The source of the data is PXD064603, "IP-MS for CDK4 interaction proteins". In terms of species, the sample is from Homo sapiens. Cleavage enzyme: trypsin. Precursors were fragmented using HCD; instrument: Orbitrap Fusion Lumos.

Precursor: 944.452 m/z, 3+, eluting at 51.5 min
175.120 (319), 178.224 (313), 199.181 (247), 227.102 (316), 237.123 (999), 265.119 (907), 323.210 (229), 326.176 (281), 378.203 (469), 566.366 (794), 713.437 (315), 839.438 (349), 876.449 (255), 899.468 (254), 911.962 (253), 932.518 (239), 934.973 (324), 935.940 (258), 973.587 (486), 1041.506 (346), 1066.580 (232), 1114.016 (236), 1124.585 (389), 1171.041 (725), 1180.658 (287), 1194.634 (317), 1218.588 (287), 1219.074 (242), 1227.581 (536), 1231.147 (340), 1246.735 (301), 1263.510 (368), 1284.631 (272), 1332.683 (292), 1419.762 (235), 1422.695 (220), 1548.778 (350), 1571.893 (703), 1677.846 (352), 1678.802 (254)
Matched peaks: 175.120 y(1) | 237.123 a(2) | 265.119 b(2) | 378.203 b(3) | 932.518 y(8) | 1041.506 y(18)++ | 1171.041 y(21)++ | 1219.074 y(22)-NH3++ | 1227.581 y(22)++ | 1548.778 y(14) | 1677.846 y(15)
Putative peptide: TYLLDGSC[Propionamide]MVEESGTLESQLEATKR
Certainty: tentative, 40%
Competing matches: none found